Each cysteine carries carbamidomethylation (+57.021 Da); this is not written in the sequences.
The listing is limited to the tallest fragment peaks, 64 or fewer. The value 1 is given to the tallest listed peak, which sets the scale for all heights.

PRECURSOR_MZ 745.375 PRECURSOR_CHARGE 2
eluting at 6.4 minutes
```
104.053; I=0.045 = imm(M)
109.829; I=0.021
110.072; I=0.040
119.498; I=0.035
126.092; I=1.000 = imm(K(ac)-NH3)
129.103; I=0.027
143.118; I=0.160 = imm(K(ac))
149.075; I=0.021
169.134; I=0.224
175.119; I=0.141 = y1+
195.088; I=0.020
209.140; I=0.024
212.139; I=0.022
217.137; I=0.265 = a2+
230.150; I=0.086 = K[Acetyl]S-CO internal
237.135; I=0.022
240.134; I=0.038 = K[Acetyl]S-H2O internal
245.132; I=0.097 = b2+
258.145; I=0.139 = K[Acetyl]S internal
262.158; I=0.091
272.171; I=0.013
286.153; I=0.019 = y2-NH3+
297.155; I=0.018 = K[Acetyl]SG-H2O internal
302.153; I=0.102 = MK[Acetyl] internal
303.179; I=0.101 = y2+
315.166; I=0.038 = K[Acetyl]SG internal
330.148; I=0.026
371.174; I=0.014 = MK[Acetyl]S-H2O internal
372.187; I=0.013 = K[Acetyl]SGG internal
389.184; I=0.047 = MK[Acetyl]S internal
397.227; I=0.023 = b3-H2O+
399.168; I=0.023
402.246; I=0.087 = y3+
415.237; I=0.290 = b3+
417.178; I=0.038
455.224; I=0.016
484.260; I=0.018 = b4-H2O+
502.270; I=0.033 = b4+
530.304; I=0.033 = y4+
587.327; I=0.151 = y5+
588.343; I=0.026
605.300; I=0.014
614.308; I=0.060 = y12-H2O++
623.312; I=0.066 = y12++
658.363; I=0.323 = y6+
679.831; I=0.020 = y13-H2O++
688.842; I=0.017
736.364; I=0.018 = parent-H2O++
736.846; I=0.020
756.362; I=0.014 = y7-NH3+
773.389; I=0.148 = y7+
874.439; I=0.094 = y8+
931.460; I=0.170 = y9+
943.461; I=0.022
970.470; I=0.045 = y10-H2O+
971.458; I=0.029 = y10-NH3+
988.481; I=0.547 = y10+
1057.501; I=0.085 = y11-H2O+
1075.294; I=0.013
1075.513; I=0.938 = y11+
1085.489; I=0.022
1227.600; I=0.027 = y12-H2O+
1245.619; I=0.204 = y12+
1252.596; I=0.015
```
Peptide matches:
  LMK[Acetyl]SGGTDAGQVQR (very high)
Modified residues: acetylation on K3; Formula: C60H104N20O22S; Monoisotopic mass: 1488.7355 Da; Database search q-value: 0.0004; Organism: Streptomyces coelicolor; Precursor neutral mass: 1488.735 Da

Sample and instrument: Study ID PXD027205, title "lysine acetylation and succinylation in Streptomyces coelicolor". The sample was prepared from Streptomyces coelicolor. Sample details: strain: M145; material: mycelium cells; medium: TSB with 50 mM glucose; time: log phase, 2 days. Cleavage enzyme: trypsin. MS/MS on Q Exactive HF-X, fragmentation by HCD.